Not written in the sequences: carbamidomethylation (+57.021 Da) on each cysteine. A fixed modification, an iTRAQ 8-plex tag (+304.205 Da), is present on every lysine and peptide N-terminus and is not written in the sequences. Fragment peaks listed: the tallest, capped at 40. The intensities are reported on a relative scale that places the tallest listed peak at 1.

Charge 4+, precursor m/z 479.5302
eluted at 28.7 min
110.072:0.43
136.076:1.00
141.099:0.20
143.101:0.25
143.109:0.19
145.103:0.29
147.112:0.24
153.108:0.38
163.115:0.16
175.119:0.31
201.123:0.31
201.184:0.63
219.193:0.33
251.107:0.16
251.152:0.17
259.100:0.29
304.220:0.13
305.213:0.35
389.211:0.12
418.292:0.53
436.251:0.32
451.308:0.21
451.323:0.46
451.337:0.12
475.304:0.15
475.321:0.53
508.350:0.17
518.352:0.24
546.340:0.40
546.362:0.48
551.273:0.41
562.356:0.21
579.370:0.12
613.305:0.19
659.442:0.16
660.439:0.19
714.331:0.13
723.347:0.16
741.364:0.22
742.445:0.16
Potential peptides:
1. LGAIVSEAQYQK	high, 99%
Formula: C72[13C]14H143N21[15N]2O25
Monoisotopic mass: 1914.1036 Da
Precursor mass error: -6.2 ppm
Share of listed intensity explained: 37%
Cleavages seen: 7 of 11
Identified fragments: {"136.076": "Y immonium", "305.213": "tag ion", "418.292": "b1", "451.323": "y1", "475.321": "b2", "518.352": "a3", "546.362": "b3", "562.356": "y2-NH3", "579.370": "y2", "659.442": "b4", "742.445": "y3"}

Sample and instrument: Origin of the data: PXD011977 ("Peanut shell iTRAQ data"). Biological source: Arachis hypogaea. Conditions of this sample: run type: fraction series; material: shell; extract: high-pH reversed-phase peptide fraction; itraq channels: mixed treatment conditions. The proteins were cleaved with trypsin. Acquired on TripleTOF 5600.